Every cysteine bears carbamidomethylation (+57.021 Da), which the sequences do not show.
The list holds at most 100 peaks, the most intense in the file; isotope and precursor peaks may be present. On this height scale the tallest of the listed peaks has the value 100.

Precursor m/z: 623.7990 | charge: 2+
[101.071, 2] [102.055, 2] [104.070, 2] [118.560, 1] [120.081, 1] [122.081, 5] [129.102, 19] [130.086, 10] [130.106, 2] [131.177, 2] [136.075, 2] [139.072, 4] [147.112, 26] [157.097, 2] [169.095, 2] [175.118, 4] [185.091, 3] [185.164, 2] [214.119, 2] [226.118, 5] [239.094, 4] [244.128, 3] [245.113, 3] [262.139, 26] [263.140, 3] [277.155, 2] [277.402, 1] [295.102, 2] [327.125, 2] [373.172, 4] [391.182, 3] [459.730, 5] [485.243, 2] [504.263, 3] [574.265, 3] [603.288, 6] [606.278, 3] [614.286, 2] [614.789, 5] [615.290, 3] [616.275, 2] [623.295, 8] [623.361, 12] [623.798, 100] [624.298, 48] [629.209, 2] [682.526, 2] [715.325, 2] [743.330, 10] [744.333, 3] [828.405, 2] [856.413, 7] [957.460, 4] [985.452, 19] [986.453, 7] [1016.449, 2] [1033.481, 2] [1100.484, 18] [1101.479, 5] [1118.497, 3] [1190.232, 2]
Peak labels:
147.112 → y1
262.139 → y2
391.182 → y3
504.263 → y4
459.730 → y7++
1033.481 → y8
574.265 → y9++
214.119 → b2
485.243 → b4
614.286 → b5
743.330 → b6
856.413 → b7
985.452 → b8
1100.484 → b9
129.102 → y1-H2O
130.086 → y1-NH3
244.128 → y2-H2O
245.113 → y2-NH3
373.172 → y3-H2O
616.275 → y5-NH3
1016.449 → y8-NH3
957.460 → a8
614.789 → p-H2O++
623.798 → p++
102.055 → immonium E
130.106 → y1-H2O 13C
263.140 → y2 13C
615.290 → p-H2O++ 13C
624.298 → p++ 13C
744.333 → b6 13C
986.453 → b8 13C
1101.479 → b9 13C
What it could be:
1. VNDREELEDK, high
Modifications: none | Calculated mass: 1245.5837 Da | Bonds covered: 9 of 9 | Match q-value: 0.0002 | From protein: TauD/TfdA-like domain-containing protein (AXG93_815s1170, A0A176W2M6) | Position in protein: 198-207 | Neutral mass: 1245.583 Da

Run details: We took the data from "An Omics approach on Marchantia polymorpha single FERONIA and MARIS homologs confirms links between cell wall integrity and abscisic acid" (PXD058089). This one is from Marchantia polymorpha. The proteins underwent trypsin digestion. Instrument: Q Exactive Plus, HCD.